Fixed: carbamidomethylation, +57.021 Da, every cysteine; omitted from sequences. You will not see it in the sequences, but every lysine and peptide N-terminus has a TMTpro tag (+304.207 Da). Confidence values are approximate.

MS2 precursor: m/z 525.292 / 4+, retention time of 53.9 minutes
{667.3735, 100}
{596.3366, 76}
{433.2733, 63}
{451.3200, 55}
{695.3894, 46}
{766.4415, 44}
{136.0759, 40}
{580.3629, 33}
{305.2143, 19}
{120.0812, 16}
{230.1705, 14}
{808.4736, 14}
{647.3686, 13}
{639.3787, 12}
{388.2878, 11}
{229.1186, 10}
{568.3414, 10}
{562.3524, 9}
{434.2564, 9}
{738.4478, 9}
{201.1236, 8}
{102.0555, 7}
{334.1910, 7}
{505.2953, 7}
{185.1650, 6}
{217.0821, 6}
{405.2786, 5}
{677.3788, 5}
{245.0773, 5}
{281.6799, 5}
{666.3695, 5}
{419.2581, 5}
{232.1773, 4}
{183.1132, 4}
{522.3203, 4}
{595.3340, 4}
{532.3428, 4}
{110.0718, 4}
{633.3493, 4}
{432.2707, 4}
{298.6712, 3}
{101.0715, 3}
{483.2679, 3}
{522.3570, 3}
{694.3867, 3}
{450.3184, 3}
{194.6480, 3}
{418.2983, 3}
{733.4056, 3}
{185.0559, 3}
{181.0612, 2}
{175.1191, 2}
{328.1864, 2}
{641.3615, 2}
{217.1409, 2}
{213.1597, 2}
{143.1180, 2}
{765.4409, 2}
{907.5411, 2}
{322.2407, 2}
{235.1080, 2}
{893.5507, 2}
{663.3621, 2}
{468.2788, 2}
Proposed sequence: EAQPSSIVDEMRK (confidence 0.80)
Interpreted peaks:
- imm. Q, 101.07
- imm. E, 102.06
- whole tag, 305.21
- y_5(3+), 328.19
- b_1, 434.26
- y_1, 451.32
- b_2, 505.30
- b_3, 633.35
- y_8(2+), 641.36
- y_10(2+), 733.41

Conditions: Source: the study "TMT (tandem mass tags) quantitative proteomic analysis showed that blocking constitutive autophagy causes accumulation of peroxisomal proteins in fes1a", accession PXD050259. The material is from Arabidopsis thaliana. Experimental condition: material: seedlings; medium: MS solid medium. Peptides were produced with trypsin as the protease. MS instrument: Q Exactive HF | fragmentation: HCD.